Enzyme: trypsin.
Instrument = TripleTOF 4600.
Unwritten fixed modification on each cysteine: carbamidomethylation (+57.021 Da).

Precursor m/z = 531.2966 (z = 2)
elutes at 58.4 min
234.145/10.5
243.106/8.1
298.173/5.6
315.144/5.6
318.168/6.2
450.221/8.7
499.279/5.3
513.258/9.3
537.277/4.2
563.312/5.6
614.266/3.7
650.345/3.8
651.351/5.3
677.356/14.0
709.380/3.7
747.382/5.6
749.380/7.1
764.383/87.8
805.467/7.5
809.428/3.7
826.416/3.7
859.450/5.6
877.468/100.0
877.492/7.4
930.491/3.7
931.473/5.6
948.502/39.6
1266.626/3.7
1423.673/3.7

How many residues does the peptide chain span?
Residues: 10.

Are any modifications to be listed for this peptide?
No, none to report.

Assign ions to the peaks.
m/z 234.145: y2
m/z 450.221: y4
m/z 563.312: y5
m/z 677.356: y6
m/z 764.383: y7
m/z 859.450: y8-H2O
m/z 877.468: y8
m/z 930.491: y9-H2O
m/z 931.473: y9-NH3
m/z 948.502: y9

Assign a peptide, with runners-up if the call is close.
IAISNLSESK (0.99)

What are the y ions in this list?
y2, y4, y5, y6, y7, y8 and y9.

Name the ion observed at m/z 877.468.
m/z 877.468, ion y8, the last 8 residues (ISNLSESK), charge 1+.